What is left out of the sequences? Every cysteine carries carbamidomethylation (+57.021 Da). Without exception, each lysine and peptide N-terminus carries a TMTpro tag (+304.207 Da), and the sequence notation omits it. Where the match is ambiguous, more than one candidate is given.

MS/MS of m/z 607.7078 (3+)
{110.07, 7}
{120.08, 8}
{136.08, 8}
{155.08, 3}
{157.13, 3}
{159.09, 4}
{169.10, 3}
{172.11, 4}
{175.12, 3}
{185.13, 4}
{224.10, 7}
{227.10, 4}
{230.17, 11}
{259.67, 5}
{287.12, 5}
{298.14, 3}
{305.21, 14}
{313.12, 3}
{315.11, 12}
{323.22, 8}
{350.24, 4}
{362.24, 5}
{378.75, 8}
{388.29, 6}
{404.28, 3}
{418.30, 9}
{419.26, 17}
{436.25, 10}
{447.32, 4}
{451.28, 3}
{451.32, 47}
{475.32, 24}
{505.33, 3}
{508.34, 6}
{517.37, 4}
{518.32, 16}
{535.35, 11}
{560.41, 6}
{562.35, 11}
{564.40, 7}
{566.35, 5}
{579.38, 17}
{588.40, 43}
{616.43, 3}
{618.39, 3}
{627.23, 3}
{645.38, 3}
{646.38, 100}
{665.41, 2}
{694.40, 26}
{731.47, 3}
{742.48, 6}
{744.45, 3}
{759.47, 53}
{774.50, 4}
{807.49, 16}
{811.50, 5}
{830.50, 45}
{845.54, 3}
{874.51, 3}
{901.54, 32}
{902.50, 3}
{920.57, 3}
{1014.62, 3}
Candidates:
1. NVQIAAILDQK - very strong
PTMs: only the fixed ones
Chemical formula: C69[13C]14H143N17[15N]4O23
Monoisotopic mass: 1820.1017 Da
Mass error: -0.1 ppm
Backbone bonds with an ion: 10 of 10
Source protein: RUN and FYVE domain-containing protein 2 (Rufy2, Q8R4C2)
Protein positions: 196-206
Observed mass: 1820.102 Da
Order not shown by the fragments: none
Assigned peaks: 157.13 = internal IA-CO, 185.13 = internal IA, 305.21 = cleaved tag, 419.26 = b_1, 451.32 = y_1, 518.32 = b_2, 562.35 = y_2-NH3, 579.38 = y_2, 618.39 = a_3, 646.38 = b_3, 694.40 = y_3, 731.47 = a_4, 759.47 = b_4, 807.49 = y_4, 830.50 = b_5, 901.54 = b_6, 920.57 = y_5, 1014.62 = b_7

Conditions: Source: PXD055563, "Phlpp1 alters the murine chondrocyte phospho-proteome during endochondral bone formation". Sample organism: Mus musculus. The sample: material: chondrocytes; extract: total protein (unenriched); fraction: 12. The enzyme used for digestion was trypsin. Instrument of acquisition: Orbitrap Fusion Lumos.